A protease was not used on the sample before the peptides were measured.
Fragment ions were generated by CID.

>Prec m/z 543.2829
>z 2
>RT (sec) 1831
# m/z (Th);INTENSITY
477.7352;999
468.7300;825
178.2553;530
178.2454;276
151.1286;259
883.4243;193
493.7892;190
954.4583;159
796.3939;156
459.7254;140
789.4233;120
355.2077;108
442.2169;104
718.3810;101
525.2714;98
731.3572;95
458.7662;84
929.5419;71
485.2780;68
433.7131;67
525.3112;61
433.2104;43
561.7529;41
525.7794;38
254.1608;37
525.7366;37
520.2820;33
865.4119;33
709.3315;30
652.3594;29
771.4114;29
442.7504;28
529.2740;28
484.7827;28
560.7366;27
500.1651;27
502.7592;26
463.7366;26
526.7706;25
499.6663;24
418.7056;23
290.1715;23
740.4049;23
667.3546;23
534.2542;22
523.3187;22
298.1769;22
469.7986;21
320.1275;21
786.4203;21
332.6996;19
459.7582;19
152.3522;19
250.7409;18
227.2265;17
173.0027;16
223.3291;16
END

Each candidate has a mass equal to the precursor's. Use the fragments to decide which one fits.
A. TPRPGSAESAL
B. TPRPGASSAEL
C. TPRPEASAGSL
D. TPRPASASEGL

It is A, TPRPGSAESAL. Ion types: b and y; matched: 9 for A, 5 for B, 4 for C and 4 for D.

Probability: 0.99
What each peak is: internal PR at 254.1608, y3 at 290.1715, b3 at 355.2077, b9-H2O^2 at 433.2104, b9^2 at 442.2169, b10-H2O^2 at 468.7300, b10^2 at 477.7352, b7 at 667.3546, y8 at 731.3572, b8 at 796.3939, b9-H2O at 865.4119, b9 at 883.4243, b10 at 954.4583